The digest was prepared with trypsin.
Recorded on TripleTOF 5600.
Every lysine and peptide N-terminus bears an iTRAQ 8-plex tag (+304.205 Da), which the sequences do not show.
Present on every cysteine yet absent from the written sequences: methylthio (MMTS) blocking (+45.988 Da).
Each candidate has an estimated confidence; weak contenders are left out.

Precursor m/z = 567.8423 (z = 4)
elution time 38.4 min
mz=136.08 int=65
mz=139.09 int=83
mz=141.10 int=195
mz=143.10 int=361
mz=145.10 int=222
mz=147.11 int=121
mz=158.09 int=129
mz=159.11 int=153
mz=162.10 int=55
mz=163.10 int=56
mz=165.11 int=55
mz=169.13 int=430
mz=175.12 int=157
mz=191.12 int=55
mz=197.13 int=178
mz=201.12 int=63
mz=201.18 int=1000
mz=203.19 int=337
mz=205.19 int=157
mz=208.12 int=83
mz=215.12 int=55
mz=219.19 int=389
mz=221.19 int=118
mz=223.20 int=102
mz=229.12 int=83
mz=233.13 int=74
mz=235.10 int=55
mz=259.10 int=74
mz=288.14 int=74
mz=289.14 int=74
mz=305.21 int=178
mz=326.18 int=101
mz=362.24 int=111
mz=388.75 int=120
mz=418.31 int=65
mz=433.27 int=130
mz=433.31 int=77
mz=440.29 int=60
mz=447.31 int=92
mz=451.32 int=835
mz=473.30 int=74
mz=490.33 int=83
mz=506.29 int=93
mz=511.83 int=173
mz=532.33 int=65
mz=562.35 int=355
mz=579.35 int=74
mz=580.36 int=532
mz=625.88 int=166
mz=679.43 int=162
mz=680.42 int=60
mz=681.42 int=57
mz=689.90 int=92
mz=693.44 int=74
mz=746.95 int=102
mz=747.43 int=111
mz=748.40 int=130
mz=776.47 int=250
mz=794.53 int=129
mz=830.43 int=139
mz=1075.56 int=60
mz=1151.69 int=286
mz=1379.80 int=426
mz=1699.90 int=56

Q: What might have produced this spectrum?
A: GKVEEVELPVEK (secure)

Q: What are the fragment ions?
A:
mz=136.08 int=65 [?]
mz=139.09 int=83 [?]
mz=141.10 int=195 [?]
mz=143.10 int=361 [?]
mz=145.10 int=222 [?]
mz=147.11 int=121 [?]
mz=158.09 int=129 [?]
mz=159.11 int=153 [?]
mz=162.10 int=55 [?]
mz=163.10 int=56 [?]
mz=165.11 int=55 [?]
mz=169.13 int=430 [?]
mz=175.12 int=157 [?]
mz=191.12 int=55 [?]
mz=197.13 int=178 [?]
mz=201.12 int=63 [?]
mz=201.18 int=1000 [?]
mz=203.19 int=337 [?]
mz=205.19 int=157 [?]
mz=208.12 int=83 [?]
mz=215.12 int=55 [?]
mz=219.19 int=389 [?]
mz=221.19 int=118 [?]
mz=223.20 int=102 [?]
mz=229.12 int=83 [?]
mz=233.13 int=74 [?]
mz=235.10 int=55 [?]
mz=259.10 int=74 [?]
mz=288.14 int=74 [?]
mz=289.14 int=74 [?]
mz=305.21 int=178 [tag ion]
mz=326.18 int=101 [?]
mz=362.24 int=111 [b1]
mz=388.75 int=120 [y4 2+]
mz=418.31 int=65 [?]
mz=433.27 int=130 [?]
mz=433.31 int=77 [?]
mz=440.29 int=60 [?]
mz=447.31 int=92 [b3 2+]
mz=451.32 int=835 [y1]
mz=473.30 int=74 [?]
mz=490.33 int=83 [?]
mz=506.29 int=93 [?]
mz=511.83 int=173 [b4 2+]
mz=532.33 int=65 [?]
mz=562.35 int=355 [y2-H2O]
mz=579.35 int=74 [?]
mz=580.36 int=532 [y2]
mz=625.88 int=166 [b6 2+]
mz=679.43 int=162 [y3]
mz=680.42 int=60 [?]
mz=681.42 int=57 [?]
mz=689.90 int=92 [?]
mz=693.44 int=74 [?]
mz=746.95 int=102 [b8 2+]
mz=747.43 int=111 [?]
mz=748.40 int=130 [?]
mz=776.47 int=250 [y4]
mz=794.53 int=129 [b2]
mz=830.43 int=139 [?]
mz=1075.56 int=60 [?]
mz=1151.69 int=286 [b5]
mz=1379.80 int=426 [b7]
mz=1699.90 int=56 [?]

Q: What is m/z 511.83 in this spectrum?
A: m/z: 511.83 | Ion: b4 2+ | Description: the first 4 residues (GKVE), charge 2+